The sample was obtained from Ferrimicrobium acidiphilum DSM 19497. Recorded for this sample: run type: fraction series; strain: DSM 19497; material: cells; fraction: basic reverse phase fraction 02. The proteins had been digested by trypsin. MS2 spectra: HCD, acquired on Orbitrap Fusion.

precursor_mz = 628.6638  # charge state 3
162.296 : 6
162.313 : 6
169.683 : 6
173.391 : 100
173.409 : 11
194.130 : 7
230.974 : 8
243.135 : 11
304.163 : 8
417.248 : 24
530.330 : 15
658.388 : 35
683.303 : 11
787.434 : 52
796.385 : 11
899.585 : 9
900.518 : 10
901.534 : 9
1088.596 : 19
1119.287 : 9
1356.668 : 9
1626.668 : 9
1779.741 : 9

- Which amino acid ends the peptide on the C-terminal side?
  R, that is, arginine.

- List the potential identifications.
  FGTDVYISTLEQLLER [99%]

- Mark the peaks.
  - 243.135: int LE
- 304.163: y2+
- 417.248: y3+
- 530.330: y4+
- 658.388: y5+
- 683.303: b6+
- 787.434: y6+
- 796.385: b7+
- 900.518: y7+
- 1088.596: y9+

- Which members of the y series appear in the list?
  y2, y3, y4, y5, y6, y7 and y9.

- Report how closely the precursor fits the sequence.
  With a calculated m/z of 628.6632, the error comes to +1.0 ppm.

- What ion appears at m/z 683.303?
  For m/z 683.303, the assignment is b6+: the first 6 residues (FGTDVY), charge 1+.

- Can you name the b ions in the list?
  b6 and b7.